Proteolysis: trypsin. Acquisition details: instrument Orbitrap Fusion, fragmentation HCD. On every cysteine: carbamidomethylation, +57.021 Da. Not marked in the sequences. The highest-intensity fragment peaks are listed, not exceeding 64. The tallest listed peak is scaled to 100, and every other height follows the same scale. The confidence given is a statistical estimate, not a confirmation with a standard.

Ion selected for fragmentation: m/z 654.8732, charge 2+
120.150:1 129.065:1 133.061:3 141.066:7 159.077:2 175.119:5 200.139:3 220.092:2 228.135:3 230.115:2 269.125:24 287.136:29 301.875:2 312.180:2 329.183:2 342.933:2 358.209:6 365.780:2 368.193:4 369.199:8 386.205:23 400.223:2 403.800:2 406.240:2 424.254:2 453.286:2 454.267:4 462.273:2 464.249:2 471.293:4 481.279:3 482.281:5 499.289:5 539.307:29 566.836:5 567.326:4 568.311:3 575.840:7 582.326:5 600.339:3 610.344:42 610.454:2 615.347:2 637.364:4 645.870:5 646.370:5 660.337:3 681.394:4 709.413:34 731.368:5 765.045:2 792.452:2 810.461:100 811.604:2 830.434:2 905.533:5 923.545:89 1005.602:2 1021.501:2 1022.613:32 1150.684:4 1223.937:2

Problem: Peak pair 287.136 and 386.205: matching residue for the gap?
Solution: The two peaks differ by 99.069; this matches valine (V), residue mass 99.068.

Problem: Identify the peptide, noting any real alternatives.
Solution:
* GTQVLTVAGLGHR: almost certain, 99%

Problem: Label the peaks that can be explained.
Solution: 175.119 -> y1, 312.180 -> y2, 369.199 -> y3, 482.281 -> y4, 539.307 -> y5, 610.344 -> y6, 709.413 -> y7, 810.461 -> y8, 923.545 -> y9, 462.273 -> y9^2+, 1022.613 -> y10, 575.840 -> y11^2+, 159.077 -> b2, 287.136 -> b3, 386.205 -> b4, 499.289 -> b5, 600.339 -> b6, 792.452 -> y8-H2O, 905.533 -> y9-H2O, 566.836 -> y11-H2O^2+, 567.326 -> y11-NH3^2+, 141.066 -> b2-H2O, 269.125 -> b3-H2O, 368.193 -> b4-H2O, 481.279 -> b5-H2O, 582.326 -> b6-H2O, 681.394 -> b7-H2O, 358.209 -> a4, 471.293 -> a5, 645.870 -> parent-H2O^2+, 129.065 -> int AG, 200.139 -> int QV-CO, 228.135 -> int QV, 230.115 -> int TQ, 329.183 -> int TQV, 646.370 -> parent-H2O^2+ isotope

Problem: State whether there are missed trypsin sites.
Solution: No site was missed.

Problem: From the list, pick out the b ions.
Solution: b2, b3, b4, b5 and b6.

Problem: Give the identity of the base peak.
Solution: m/z: 810.461 | Ion: y8 | Description: the last 8 residues (TVAGLGHR), charge 1+